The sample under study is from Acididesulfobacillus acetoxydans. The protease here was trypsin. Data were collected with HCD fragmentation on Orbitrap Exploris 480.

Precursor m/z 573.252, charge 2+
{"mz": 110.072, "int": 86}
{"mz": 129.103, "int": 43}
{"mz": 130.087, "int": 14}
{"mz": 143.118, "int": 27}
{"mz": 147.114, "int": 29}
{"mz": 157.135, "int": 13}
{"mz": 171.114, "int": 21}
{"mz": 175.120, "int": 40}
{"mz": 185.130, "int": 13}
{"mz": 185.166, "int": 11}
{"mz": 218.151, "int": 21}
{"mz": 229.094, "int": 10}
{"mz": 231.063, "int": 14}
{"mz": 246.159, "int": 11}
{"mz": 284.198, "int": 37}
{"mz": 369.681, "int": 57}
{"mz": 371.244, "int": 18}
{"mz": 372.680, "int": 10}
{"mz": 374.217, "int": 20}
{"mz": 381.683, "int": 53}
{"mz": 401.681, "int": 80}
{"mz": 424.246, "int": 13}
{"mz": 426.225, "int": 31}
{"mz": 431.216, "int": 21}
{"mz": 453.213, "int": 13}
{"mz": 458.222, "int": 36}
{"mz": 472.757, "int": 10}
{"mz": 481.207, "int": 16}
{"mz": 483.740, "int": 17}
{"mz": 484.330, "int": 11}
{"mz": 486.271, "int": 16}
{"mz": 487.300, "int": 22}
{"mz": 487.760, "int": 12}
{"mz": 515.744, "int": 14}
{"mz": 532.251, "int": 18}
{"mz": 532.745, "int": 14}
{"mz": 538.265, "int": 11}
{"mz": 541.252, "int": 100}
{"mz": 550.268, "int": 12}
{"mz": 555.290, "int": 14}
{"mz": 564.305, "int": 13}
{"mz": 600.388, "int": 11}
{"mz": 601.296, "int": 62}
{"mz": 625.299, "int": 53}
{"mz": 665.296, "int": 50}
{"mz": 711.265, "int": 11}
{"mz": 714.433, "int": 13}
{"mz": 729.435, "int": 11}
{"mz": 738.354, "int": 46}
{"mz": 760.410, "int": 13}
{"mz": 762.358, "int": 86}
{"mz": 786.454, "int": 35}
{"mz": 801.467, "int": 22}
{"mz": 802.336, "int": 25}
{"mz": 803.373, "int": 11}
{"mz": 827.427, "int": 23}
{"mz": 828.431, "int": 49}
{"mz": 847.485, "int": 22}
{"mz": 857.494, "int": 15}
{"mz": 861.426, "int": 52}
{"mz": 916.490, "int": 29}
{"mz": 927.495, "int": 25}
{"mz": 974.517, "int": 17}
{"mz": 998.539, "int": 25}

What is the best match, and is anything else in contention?
DDLHDDLM[Oxidation]R
Certainty: very strong, 99%

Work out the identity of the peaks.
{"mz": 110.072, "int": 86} [immonium H]
{"mz": 129.103, "int": 43} [unknown]
{"mz": 130.087, "int": 14} [unknown]
{"mz": 143.118, "int": 27} [unknown]
{"mz": 147.114, "int": 29} [unknown]
{"mz": 157.135, "int": 13} [unknown]
{"mz": 171.114, "int": 21} [unknown]
{"mz": 175.120, "int": 40} [y1]
{"mz": 185.130, "int": 13} [unknown]
{"mz": 185.166, "int": 11} [unknown]
{"mz": 218.151, "int": 21} [unknown]
{"mz": 229.094, "int": 10} [unknown]
{"mz": 231.063, "int": 14} [b2]
{"mz": 246.159, "int": 11} [unknown]
{"mz": 284.198, "int": 37} [unknown]
{"mz": 369.681, "int": 57} [y6-CH4SO++]
{"mz": 371.244, "int": 18} [y3-CH4SO]
{"mz": 372.680, "int": 10} [unknown]
{"mz": 374.217, "int": 20} [unknown]
{"mz": 381.683, "int": 53} [unknown]
{"mz": 401.681, "int": 80} [y6++]
{"mz": 424.246, "int": 13} [unknown]
{"mz": 426.225, "int": 31} [y7-CH4SO++]
{"mz": 431.216, "int": 21} [unknown]
{"mz": 453.213, "int": 13} [a4]
{"mz": 458.222, "int": 36} [y7++]
{"mz": 472.757, "int": 10} [unknown]
{"mz": 481.207, "int": 16} [b4]
{"mz": 483.740, "int": 17} [y8-CH4SO++]
{"mz": 484.330, "int": 11} [unknown]
{"mz": 486.271, "int": 16} [y4-CH4SO]
{"mz": 487.300, "int": 22} [unknown]
{"mz": 487.760, "int": 12} [unknown]
{"mz": 515.744, "int": 14} [y8++]
{"mz": 532.251, "int": 18} [y4-H2O]
{"mz": 532.745, "int": 14} [unknown]
{"mz": 538.265, "int": 11} [unknown]
{"mz": 541.252, "int": 100} [p-CH4SO++]
{"mz": 550.268, "int": 12} [y4]
{"mz": 555.290, "int": 14} [unknown]
{"mz": 564.305, "int": 13} [unknown]
{"mz": 600.388, "int": 11} [unknown]
{"mz": 601.296, "int": 62} [y5-CH4SO]
{"mz": 625.299, "int": 53} [unknown]
{"mz": 665.296, "int": 50} [y5]
{"mz": 711.265, "int": 11} [b6]
{"mz": 714.433, "int": 13} [unknown]
{"mz": 729.435, "int": 11} [unknown]
{"mz": 738.354, "int": 46} [y6-CH4SO]
{"mz": 760.410, "int": 13} [unknown]
{"mz": 762.358, "int": 86} [unknown]
{"mz": 786.454, "int": 35} [unknown]
{"mz": 801.467, "int": 22} [unknown]
{"mz": 802.336, "int": 25} [unknown]
{"mz": 803.373, "int": 11} [unknown]
{"mz": 827.427, "int": 23} [unknown]
{"mz": 828.431, "int": 49} [unknown]
{"mz": 847.485, "int": 22} [unknown]
{"mz": 857.494, "int": 15} [unknown]
{"mz": 861.426, "int": 52} [unknown]
{"mz": 916.490, "int": 29} [unknown]
{"mz": 927.495, "int": 25} [unknown]
{"mz": 974.517, "int": 17} [unknown]
{"mz": 998.539, "int": 25} [unknown]
Probable second peptide in the scan: NNDSNLIQAR, charge 2, m/z 572.79; its peaks: 229.094 b2, 246.159 y2, 374.217 y3, 487.300 y4, 600.388 y5, 714.433 y6, 801.467 y7, 916.490 y8